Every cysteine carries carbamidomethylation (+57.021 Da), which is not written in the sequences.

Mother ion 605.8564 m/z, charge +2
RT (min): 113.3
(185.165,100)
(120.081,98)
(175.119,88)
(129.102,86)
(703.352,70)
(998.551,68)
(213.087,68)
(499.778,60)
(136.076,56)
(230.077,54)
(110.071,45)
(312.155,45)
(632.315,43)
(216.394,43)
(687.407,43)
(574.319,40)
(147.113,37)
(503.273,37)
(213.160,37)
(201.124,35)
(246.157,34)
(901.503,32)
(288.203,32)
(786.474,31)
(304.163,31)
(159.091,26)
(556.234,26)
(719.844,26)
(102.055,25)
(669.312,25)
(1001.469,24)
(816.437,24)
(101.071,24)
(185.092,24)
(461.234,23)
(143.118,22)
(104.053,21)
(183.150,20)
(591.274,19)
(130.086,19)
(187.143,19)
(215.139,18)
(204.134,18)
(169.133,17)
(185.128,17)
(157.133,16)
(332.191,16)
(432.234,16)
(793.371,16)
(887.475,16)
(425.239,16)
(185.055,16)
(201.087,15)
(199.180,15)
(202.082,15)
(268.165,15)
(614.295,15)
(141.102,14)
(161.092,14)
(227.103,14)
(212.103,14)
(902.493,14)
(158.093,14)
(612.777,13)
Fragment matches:
147.113 y1 +K
204.134 y2 +G
332.191 y3 +Q
461.234 y4 +E
574.319 y5 +L
687.407 y6 +L
786.474 y7 +V
901.503 y8 +N(deam)
998.551 y9 +P
499.778 y9++
213.160 b2 +IV
425.239 b4 +PN(deam)
129.102 y1-H2O
130.086 y1-NH3
185.165 a2
312.155 internal VPN(deam)
101.071 Imm-Q
102.055 Imm-E
Peptide call: IVPN(deam)VLLEQGK, 99%
Molecular formula: C55H95N13O17 | Error: +1.1 ppm | Intensity explained: 35% | Backbone bonds with an ion: 9 of 10 | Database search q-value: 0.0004 | Protein match: Citrate synthase, mitochondrial (CS, O75390) | Taxon: Homo sapiens | Residues whose order the peaks leave open: I1-V2

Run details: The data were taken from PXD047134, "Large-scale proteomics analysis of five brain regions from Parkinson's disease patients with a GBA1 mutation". Species sampled: Homo sapiens. Sample details: material: brain tissue; clinical group: idiopathic Parkinson's disease. Digest: trypsin. Fragment spectra were generated by HCD and measured on Q Exactive HF.